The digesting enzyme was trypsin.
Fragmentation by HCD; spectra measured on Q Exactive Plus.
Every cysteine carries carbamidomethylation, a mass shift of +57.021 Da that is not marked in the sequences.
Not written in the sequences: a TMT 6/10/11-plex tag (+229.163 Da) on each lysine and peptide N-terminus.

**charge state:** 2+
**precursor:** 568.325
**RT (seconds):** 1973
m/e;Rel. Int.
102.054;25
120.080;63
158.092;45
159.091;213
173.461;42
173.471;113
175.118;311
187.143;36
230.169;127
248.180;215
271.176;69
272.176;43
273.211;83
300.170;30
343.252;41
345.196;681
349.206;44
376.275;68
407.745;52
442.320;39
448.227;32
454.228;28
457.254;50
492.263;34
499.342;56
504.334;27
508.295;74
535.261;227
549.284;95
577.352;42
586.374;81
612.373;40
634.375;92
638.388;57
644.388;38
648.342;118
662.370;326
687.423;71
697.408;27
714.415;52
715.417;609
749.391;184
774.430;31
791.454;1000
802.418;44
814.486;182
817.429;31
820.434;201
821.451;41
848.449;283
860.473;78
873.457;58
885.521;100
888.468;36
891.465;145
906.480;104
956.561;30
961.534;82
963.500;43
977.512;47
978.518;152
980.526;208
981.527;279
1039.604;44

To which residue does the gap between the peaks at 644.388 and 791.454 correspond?
The spacing of 147.066 matches phenylalanine (F), whose residue mass is 147.068.

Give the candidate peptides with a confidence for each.
1. N[Deamidated]FGIWLR (confidence 99%)

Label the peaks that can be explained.
120.080 (immonium F), 158.092 (y1-17), 159.091 (immonium W), 175.118 (y1), 230.169 (tag ion), 271.176 (y2-17), 272.176 (internal IW-28), 300.170 (internal IW), 345.196 (b1), 457.254 (y3-17), 492.263 (b2), 549.284 (b3), 634.375 (a4), 644.388 (y5), 662.370 (b4), 774.430 (y6-17), 791.454 (y6), 848.449 (b5), 961.534 (b6)

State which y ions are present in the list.
y1, y5 and y6.

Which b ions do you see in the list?
b1, b2, b3, b4, b5 and b6.